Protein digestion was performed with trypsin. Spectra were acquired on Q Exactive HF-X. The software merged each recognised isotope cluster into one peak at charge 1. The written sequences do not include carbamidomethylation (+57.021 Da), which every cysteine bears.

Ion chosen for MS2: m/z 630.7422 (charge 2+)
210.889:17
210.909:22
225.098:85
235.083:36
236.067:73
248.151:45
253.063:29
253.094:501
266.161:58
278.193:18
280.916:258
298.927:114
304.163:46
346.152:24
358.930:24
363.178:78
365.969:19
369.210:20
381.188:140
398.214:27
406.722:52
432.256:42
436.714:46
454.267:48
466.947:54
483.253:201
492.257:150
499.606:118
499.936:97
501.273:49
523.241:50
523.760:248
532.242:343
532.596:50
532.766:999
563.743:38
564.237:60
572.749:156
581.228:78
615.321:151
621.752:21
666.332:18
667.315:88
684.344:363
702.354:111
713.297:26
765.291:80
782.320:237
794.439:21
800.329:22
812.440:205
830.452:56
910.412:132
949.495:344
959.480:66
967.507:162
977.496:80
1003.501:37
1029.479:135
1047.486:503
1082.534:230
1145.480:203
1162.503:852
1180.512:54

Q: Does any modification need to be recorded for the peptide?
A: Yes, specifically phosphorylation on S4 and phosphorylation on S6.

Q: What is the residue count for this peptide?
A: The peptide is 9 residues long.

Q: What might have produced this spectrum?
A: DHKS[Phospho]NS[Phospho]KER
Confidence: secure

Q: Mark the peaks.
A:
ion	m/z
y2	304.163
y3	432.256
y5	713.297
b2	253.094
b3	381.188
y4-98	501.273
y5-98	615.321
y6-98	782.320
y7-98	910.412
b2-18	235.083
b3-18	363.178
a2	225.098

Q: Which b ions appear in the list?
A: b2 and b3.